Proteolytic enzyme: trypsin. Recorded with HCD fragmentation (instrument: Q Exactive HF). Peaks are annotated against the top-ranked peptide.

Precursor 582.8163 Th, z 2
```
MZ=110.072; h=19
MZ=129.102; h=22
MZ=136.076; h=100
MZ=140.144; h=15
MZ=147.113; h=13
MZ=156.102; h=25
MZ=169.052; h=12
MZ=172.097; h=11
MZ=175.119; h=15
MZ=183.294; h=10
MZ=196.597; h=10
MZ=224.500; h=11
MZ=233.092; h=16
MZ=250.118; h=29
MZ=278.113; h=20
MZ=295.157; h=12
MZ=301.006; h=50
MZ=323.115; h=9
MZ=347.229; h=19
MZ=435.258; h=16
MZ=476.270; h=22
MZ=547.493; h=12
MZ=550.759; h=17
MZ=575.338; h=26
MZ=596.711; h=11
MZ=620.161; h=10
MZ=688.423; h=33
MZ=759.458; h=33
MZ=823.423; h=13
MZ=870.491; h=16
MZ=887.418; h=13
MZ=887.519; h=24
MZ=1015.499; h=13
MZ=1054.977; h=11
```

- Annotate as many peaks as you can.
  y1-H2O+ (129.102), imm Y (136.076), y1+ (147.113), a2+ (250.118), b2+ (278.113), y2+ (347.229), y7-H2O++ (435.258), y3+ (476.270), y4+ (575.338), y5+ (688.423), y6+ (759.458), y7-NH3+ (870.491), y7+ (887.519)

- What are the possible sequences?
  YNQALVEK[+72.0211]K
Assignment confidence: 0.90
Also possible: none in contention

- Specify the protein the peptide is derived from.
  Lamin Dm0 (LOC113213978, A0A6J1TBE2, Frankliniella occidentalis), residues 164 to 172; the same sequence is also encoded elsewhere (other genes: 1).

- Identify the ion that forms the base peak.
  m/z 136.076 is due to imm Y, that is, the immonium ion of tyrosine.

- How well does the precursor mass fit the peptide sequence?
  Using the theoretical m/z of 582.8166, one obtains an error of -0.5 ppm.